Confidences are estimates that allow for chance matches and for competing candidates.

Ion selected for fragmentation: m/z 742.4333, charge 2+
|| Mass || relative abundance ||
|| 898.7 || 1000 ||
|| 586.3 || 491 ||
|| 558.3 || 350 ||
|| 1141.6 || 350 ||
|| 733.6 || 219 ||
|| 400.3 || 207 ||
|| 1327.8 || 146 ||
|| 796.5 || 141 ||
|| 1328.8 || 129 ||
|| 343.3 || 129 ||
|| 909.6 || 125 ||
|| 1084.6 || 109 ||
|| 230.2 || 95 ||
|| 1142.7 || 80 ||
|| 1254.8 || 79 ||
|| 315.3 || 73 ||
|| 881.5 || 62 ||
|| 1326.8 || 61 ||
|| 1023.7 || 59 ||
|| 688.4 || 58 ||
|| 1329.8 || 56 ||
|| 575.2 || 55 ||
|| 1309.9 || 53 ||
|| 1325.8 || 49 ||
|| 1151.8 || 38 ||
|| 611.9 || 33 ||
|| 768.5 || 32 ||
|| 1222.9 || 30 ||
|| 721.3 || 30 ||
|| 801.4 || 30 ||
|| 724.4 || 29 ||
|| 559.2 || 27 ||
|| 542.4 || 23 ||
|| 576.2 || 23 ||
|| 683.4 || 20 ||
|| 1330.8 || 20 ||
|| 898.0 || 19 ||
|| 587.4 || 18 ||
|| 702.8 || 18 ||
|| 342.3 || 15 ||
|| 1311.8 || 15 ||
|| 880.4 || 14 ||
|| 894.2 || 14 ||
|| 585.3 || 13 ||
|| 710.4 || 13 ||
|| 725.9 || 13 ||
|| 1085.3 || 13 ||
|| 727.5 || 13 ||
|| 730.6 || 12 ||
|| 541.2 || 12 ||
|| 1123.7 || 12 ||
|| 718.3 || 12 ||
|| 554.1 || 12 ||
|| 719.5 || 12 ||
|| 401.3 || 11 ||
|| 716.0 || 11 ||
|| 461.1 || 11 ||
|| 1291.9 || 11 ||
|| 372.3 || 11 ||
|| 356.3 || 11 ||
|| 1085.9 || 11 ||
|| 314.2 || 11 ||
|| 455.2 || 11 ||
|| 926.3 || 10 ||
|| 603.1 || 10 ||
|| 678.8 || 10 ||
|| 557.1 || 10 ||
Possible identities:
  [+229.1629]-LGWPIINQASR 0.99
PTMs: a TMT 6/10/11-plex tag on the N-terminus
Monoisotopic mass: 1482.8510 Da
Explained intensity: 74%
Bonds covered: 10 of 10
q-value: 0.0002
Ion assignments: b1 343.3, b2 400.3, b2 13C 401.3, a3 558.3, y5 575.2, y5 13C 576.2, b3 586.3, b3 13C 587.4, y6 688.4, p-H2O 2+ 733.6, a5 768.5, b5 796.5, y7 801.4, y8 898.7, b6 909.6, b7 1023.7, y9 1084.6, y10 1141.6, y10 13C 1142.7, b8 1151.8, b9 1222.9, b10 1309.9

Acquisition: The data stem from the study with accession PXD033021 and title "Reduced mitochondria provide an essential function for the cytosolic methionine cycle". The sample was obtained from Paratrimastix pyriformis. The sample: material: cells; tmt channels: differential centrifugation subcellular fractions (LOPIT). The proteins were cleaved with trypsin. Fragment spectra were generated by CID and measured on Orbitrap Fusion. Fragment tolerance: 0.5 m/z.